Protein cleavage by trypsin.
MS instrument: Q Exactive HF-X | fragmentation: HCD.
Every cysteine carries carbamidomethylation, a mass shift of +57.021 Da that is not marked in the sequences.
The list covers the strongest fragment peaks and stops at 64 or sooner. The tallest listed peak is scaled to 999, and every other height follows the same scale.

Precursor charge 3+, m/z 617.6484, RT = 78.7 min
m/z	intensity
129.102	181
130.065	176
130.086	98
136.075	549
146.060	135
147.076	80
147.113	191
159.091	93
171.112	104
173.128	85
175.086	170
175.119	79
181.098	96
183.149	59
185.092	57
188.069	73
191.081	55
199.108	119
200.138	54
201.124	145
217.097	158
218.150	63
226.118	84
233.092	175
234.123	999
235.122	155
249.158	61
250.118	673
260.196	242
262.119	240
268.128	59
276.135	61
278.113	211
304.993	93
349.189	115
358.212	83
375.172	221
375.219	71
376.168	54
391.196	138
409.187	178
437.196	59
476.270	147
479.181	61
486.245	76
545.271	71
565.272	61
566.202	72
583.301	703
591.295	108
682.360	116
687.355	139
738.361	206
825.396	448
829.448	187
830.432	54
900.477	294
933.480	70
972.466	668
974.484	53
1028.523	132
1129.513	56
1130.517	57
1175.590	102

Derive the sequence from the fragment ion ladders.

Precursor at m/z 617.6484 and 3+, hence neutral mass 1849.923 Da.

y series, read from the C-terminus, beginning at water plus a proton (19.018):
y1 147.113: +128.095 = K
y2 218.150: +71.037 = A
y3 349.189: +131.039 = M
y4 486.245: +137.056 = H
y5 583.301: +97.056 = P
y6 682.360: +99.059 = V
y7 829.448: +147.088 = F
y8 900.477: +71.029 = A
y9 1028.523: +128.046 = Q
y10 1175.590: +147.067 = F
Difference between MH+ and the last y ion: 675.34 = residues left unassigned

Start at 1.007 (a proton) and follow the b series from the N-terminus:
b2 278.113: +277.106 = a gap that fits N + Y (order open)
b3 391.196: +113.083 = L/I

b 391.196 plus y 1175.590 differs from the neutral mass plus two protons by 285.15 = a gap that fits E + R, or V + W (order open)

Reading, N- to C-terminus: <gap 277.106>L<gap 285.15>FQAFVPHMAK (unresolved stretches are given as masses). L is written for L/I.

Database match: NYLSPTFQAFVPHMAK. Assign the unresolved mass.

NY accounts for the 277.106 gap (calc. 277.106).
SPT accounts for the 285.15 gap (calc. 285.132).
Calculated mass 1849.919 Da; observed 1849.923 Da.

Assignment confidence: 99%
Peak labels:
129.102: y1-H2O
130.086: y1-NH3
136.075: imm. Y
147.113: y1
200.138: y2-H2O
201.124: y2-NH3
218.150: y2
250.118: a2
278.113: b2
349.189: y3
391.196: b3
437.196: internal PHMA
486.245: y4
545.271: internal PTFQA
583.301: y5
682.360: y6
687.355: y12++
829.448: y7
900.477: y8
1028.523: y9
1175.590: y10
Another precursor seems to contribute: NFFSFDTDLK, charge 2, m/z 617.29; its peaks: y2 260.196, b2 262.119, b3 409.187, y4 476.270, y5 591.295, y6 738.361, y7 825.396, y8 972.466